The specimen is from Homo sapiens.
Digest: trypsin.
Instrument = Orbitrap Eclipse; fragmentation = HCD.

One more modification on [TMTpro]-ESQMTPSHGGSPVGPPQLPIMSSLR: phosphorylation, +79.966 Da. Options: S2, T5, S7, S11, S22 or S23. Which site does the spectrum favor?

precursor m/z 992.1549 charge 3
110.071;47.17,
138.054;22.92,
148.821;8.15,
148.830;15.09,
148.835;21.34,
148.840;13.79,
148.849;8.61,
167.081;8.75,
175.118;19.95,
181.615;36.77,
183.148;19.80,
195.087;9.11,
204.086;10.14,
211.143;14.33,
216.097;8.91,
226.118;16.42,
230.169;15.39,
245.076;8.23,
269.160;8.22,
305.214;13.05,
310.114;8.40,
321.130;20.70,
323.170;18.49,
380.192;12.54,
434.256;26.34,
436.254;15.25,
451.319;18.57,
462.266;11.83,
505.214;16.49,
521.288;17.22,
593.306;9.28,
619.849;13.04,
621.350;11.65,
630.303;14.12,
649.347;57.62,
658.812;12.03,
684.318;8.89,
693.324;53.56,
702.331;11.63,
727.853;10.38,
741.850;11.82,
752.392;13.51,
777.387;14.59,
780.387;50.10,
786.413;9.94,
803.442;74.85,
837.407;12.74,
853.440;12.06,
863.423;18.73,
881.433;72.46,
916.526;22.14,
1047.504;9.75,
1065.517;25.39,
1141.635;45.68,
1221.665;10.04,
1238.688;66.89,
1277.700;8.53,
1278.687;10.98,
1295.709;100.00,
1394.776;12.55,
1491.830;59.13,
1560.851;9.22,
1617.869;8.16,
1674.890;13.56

Localization to S11 is in line with b9²⁺ at 630.303, b10²⁺ at 658.812 and b7 at 1065.517; localization to S7 is not. When tested against b9²⁺ at 630.303, b5 at 881.433 and b7 at 1065.517, the placement at S11 holds and the placement at T5 does not. S11 accounts for b3 at 649.347, b4 at 780.387 and b5 at 881.433, which S2 cannot do. The site is S11, that is, [TMTpro]-ESQMTPSHGGS[Phospho]PVGPPQLPIMSSLR.

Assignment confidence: 0.99
Interpreted peaks:
imm. H: 110.07
y1: 175.12
LP-CO internal: 183.15
HG internal: 195.09
LP internal: 211.14
SQ internal: 216.10
PQ internal: 226.12
cleaved tag: 305.21
PPQ internal: 323.17
GPPQ internal: 380.19
b1: 434.26
PPQL internal: 436.25
y4: 462.27
b2: 521.29
y5: 593.31
y11²⁺: 619.85
a3: 621.35
b9²⁺: 630.30
b3: 649.35
b10²⁺: 658.81
b11-H3PO4²⁺: 693.32
b12-H3PO4²⁺: 741.85
a4: 752.39
b4: 780.39
y7-NH3: 786.41
y7: 803.44
a5: 853.44
b5-H2O: 863.42
b5: 881.43
y8: 916.53
y20²⁺: 1047.50
b7: 1065.52
y10: 1141.64
y11-NH3: 1221.67
y11: 1238.69
y12-H2O: 1277.70
y12-NH3: 1278.69
y12: 1295.71
y13: 1394.78
y14: 1491.83
y15-H3PO4: 1560.85
y16-H3PO4: 1617.87
y17-H3PO4: 1674.89